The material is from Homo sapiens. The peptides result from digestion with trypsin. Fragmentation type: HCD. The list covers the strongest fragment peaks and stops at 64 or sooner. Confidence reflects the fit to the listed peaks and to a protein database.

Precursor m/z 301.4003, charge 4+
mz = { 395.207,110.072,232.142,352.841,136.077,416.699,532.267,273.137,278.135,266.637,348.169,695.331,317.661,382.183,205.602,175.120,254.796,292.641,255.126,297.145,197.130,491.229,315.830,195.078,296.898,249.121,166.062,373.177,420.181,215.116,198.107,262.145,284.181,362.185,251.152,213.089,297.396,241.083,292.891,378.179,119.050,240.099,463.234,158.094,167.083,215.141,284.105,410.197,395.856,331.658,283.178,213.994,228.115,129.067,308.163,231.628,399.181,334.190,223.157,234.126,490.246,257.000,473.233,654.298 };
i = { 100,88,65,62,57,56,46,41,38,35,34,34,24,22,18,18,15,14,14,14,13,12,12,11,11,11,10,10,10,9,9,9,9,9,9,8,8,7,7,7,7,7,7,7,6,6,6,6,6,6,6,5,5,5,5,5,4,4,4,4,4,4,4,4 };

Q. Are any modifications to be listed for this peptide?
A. No, none to report.

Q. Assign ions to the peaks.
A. 110.07: immonium H | 136.08: immonium Y | 158.09: y1-NH3 | 175.12: y1 | 198.11: y3++ | 215.12: y2-NH3 | 223.16: internal IH-CO | 232.14: y2 | 240.10: b2-H2O | 241.08: b2-NH3 | 251.15: internal IH | 266.64: y4++ | 278.14: y6+++ | 296.90: prec-H2O++++ | 297.15: prec-NH3++++ | 297.40: prec-NH3++++ isotope | 315.83: y7+++ | 348.17: y5++ | 378.18: y3-NH3 | 395.21: y3 | 416.70: y6++ | 490.25: b4-H2O | 491.23: b4-NH3 | 532.27: y4 | 654.30: b5-NH3 | 695.33: y5

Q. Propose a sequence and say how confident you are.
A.
1. QEIHYHYGR (confidence 0.99)

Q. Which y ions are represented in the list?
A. y1, y2, y3, y4, y5, y6 and y7.

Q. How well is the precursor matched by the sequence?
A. The calculated m/z comes out at 301.3980, for an error of +7.7 ppm.

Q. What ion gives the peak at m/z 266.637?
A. That peak, m/z 266.637, is y4++: the last 4 residues (HYGR), charge 2+.

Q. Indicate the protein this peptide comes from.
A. Protein IFIT1 homolog B (IFIT1B, Q5T764), residues 378 to 386.